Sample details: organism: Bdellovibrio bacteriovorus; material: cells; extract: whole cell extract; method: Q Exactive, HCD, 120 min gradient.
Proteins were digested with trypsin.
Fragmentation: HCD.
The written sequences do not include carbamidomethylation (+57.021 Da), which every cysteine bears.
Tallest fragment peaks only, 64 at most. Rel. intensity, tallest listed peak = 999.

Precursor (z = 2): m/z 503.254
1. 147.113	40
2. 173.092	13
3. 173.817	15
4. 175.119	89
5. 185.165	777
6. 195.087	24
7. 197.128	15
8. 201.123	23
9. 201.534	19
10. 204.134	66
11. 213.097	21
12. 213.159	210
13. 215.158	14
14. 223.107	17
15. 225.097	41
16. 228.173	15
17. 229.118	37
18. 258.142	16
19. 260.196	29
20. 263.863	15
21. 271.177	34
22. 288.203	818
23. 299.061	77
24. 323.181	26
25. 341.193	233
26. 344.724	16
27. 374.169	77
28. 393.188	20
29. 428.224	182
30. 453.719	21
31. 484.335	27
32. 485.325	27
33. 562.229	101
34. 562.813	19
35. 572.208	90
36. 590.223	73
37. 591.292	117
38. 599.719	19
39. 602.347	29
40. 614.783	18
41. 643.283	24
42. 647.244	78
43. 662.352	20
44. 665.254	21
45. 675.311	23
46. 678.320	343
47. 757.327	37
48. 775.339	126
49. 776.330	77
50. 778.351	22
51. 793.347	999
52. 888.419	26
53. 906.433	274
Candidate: VLDSYSHGK
Estimated probability: 99%
Modifications: none; Elemental formula: C44H68N12O15; Monoisotopic mass: 1004.4927 Da; Cleavages seen: 8 of 8; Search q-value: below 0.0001; Source protein: S-adenosylmethionine decarboxylase proenzyme (speE, Q6MHD4); Taxon: Bdellovibrio bacteriovorus; Measured neutral mass: 1004.493 Da; Order not fixed by the main ion series: none
Matched peaks:
147.113 y1
185.165 a2
195.087 internal HG
201.123 internal LD-CO
204.134 y2
213.159 b2
225.097 internal SH
229.118 internal LD
323.181 y3-H2O
341.193 y3
428.224 y4
453.719 y8++
591.292 y5
678.320 y6
775.339 y7-H2O
793.347 y7
888.419 y8-H2O
906.433 y8